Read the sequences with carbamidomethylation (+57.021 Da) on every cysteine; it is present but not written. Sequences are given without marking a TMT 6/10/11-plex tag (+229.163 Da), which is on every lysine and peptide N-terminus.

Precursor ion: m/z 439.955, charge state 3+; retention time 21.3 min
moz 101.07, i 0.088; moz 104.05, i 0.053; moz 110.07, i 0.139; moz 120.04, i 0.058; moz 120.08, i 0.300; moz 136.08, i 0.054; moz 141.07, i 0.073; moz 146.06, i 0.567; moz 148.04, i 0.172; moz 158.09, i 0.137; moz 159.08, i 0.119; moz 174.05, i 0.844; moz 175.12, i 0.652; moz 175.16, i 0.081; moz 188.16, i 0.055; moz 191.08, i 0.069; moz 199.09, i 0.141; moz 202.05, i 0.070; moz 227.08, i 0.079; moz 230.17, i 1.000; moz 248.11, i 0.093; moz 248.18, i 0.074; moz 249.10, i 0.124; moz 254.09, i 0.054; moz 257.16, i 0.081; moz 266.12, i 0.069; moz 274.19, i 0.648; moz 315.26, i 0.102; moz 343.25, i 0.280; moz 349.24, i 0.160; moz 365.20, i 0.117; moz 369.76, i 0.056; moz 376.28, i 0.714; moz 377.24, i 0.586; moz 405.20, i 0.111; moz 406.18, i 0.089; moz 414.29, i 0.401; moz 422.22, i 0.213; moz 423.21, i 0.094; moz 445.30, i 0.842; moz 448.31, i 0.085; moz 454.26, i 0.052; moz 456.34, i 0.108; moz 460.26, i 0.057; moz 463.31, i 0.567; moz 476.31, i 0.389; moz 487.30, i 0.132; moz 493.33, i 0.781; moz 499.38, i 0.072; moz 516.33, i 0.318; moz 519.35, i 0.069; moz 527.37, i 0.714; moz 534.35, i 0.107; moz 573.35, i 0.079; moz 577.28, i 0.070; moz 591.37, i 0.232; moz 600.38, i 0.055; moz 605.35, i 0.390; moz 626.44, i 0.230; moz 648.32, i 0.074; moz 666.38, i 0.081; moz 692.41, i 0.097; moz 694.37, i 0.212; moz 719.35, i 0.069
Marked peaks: {"y1": 376.28, "y2": 463.31, "y4": 591.37, "y5": 692.41, "b1": 343.25, "b2": 414.29, "b3": 527.37, "b4": 626.44, "y2-H2O": 445.30, "y3-H2O": 516.33, "a1": 315.26, "a3": 499.38, "intact tag": 230.17}
Call: LALVTGASK - 99%
Mods: only the fixed ones | Theoretical neutral mass: 1316.8433 Da | Share of listed intensity explained: 38% | Observed mass: 1316.843 Da | Order taken from the database: G6-A7

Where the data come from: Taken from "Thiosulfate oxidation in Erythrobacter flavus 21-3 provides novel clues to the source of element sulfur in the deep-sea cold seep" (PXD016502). Biological source: Qipengyuania flava. Cells lysed in 8 M urea with sonication, reduced, alkylated and digested with trypsin; TMT labelled; high-pH reversed-phase fractionation into 18 fractions; nanoLC-MS/MS on a Q Exactive Plus with an EASY-nLC 1000. The sample: strain: 21-3; genome: CP032228; material: cells; genotype: wild type; medium: 2216E marine broth in artificial seawater. Peptides were generated by digestion with trypsin. Fragmentation by HCD; spectra measured on Q Exactive Plus.